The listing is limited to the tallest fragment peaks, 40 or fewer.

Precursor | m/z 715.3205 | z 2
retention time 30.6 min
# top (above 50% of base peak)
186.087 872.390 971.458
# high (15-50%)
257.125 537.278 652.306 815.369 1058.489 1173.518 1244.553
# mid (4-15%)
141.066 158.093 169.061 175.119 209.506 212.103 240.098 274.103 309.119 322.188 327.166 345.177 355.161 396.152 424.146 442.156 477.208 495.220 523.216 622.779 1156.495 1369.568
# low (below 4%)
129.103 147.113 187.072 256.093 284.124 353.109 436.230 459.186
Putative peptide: ANAN[+0.9840]SVGYDTNFR
Conf.: very high, 99%
Modified residues: deamidation on N4 | Calculated monoisotopic mass: 1428.6270 Da | Intensity explained: 84% | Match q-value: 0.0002 | Protein match: Bifunctional purine biosynthesis protein PurH (purH, Q0KEC0) | Protein's organism: Cupriavidus necator | Order not shown by the fragments: A1-N2
Annotation: y1 at 175.119, y2 at 322.188, y3 at 436.230, y4 at 537.278, y5 at 652.306, y6 at 815.369, y7 at 872.390, y8 at 971.458, y9 at 1058.489, y10 at 1173.518, y11 at 1244.553, y11(2+) at 622.779, b2 at 186.087, b3 at 257.125, b5 at 459.186, y10-NH3 at 1156.495, b2-NH3 at 169.061, b3-NH3 at 240.098, b5-NH3 at 442.156, a2 at 158.093, int. AN[+0.9840] at 187.072, int. AN[+0.9840]S-H2O at 256.093, int. AN[+0.9840]S at 274.103

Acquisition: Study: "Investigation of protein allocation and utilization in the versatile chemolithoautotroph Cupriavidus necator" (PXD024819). The specimen is from Cupriavidus necator H16. Experimental condition: strain: H16 (DSM 428); genome: GCA_000009285.2; material: whole cells; setting: chemostat steady state; medium: minimal medium, ammonium limitation (fructose carbon source); dilution rate: 0.20 per hour. Proteolysis: trypsin. The instrument was Q Exactive HF, and the fragmentation method was HCD.